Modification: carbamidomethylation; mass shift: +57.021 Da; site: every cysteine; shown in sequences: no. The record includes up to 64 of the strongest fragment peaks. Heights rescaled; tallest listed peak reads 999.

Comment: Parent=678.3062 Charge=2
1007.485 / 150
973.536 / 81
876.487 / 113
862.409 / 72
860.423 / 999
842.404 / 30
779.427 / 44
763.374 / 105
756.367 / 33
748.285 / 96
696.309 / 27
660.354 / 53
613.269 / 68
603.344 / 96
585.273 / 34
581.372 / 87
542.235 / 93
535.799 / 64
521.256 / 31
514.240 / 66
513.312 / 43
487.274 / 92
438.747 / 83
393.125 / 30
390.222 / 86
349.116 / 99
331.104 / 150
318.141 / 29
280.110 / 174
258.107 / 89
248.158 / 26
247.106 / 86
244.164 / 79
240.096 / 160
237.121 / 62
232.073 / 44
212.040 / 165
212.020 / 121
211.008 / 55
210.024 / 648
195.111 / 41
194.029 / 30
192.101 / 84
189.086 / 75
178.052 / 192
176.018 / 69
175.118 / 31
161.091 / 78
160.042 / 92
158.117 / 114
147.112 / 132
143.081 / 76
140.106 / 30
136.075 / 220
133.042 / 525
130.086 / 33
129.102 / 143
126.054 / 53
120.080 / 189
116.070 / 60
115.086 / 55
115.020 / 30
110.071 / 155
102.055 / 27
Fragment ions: imm(F) at 120.080, y1-H2O at 129.102, y1-NH3 at 130.086, imm(C(cam)) at 133.042, y1 at 147.112, a2 at 161.091, b2 at 189.086, y2 at 248.158, b3-H2O at 331.104, b3 at 349.116, int. PCGGGL at 542.235, y7 at 603.344, y8 at 763.374, y9-H2O at 842.404, y9 at 860.423, y10 at 1007.485
Ranking:
1) TSCFPCGGGLATK, probability 99%
Mods: only the fixed ones; Chemical formula: C56H90N16O19S2; Monoisotopic mass: 1354.6010 Da; Intensity explained: 41%; Bond coverage: 7 of 12; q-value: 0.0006; Species: Homo sapiens; Stretches of unproven order: T1-S2, G7-A11

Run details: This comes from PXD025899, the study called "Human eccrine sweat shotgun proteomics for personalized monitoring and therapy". The sample was sourced from Homo sapiens. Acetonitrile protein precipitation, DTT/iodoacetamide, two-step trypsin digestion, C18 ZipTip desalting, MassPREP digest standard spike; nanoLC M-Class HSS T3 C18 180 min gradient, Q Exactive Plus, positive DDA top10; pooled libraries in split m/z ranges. Proteins were cut into peptides with trypsin. The data come from Q Exactive Plus. Fragment m/z values are singly charged equivalents where a charge could be assigned, and as recorded otherwise.